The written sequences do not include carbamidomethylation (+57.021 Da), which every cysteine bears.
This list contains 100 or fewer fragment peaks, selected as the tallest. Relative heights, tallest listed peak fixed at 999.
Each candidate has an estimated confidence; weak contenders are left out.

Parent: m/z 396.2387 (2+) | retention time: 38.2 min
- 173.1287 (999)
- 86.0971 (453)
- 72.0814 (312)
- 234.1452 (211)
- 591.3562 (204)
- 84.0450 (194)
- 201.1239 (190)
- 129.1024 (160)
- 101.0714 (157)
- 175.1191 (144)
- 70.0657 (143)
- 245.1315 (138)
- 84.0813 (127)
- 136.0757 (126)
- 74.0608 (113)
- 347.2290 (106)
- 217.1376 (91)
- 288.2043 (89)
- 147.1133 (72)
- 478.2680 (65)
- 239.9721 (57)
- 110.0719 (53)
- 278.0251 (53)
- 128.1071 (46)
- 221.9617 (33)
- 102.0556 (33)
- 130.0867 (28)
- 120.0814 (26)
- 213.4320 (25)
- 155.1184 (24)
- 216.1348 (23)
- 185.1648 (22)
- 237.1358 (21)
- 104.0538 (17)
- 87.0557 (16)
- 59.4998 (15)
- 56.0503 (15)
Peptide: TVLMLSK
ID confidence: firm, 99%
Formula: C35H66N8O10S
Precursor error: +0.7 ppm
Precursor neutral mass: 790.463 Da
Order taken from the database: T1-V2
Peak assignments: {"147.1133": "y1", "234.1452": "y2", "347.2290": "y3", "478.2680": "y4", "591.3562": "y5", "201.1239": "b2", "129.1024": "y1-H2O", "130.0867": "y1-NH3", "216.1348": "y2-H2O", "74.0608": "a1", "173.1287": "a2", "217.1376": "internal-LM-CO", "245.1315": "internal-LM", "72.0814": "imm. V", "84.0813": "imm. K-NH3", "86.0971": "imm. L/I", "104.0538": "imm. M"}

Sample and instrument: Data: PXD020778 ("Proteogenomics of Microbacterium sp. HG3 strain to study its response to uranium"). The sample was prepared from Microbacterium sp. Experimental condition: strain: HG3. The peptides come from proteins digested with trypsin. Instrument | Q Exactive HF.